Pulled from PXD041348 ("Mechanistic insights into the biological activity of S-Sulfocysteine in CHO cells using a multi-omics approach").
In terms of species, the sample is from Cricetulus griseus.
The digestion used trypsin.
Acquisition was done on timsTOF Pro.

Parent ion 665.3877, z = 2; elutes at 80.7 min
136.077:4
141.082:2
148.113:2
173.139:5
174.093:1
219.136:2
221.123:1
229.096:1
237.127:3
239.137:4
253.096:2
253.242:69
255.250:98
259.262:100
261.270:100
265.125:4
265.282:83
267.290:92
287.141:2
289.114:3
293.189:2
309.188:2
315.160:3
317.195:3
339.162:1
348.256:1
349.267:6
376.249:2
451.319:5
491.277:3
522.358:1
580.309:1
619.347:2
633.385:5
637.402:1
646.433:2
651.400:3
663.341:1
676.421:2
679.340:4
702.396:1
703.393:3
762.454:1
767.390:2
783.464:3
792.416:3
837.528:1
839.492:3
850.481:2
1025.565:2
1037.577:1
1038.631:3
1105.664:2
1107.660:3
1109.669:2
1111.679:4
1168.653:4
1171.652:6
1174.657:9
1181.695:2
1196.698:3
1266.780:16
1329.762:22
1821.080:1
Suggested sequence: (+304.21)-ADGMLSK(+304.21)
Chance of being right: 90%
Explained intensity: 6%
Backbone bonds with an ion: 5 of 6
Order taken from the database: G3-M4
Assigned peaks: 1329.76 = parent | 451.32 = y1 | 679.34 = b4 | 839.49 = y5 | 792.42 = b5 | 491.28 = b2 | 376.25 = b1 | 348.26 = a1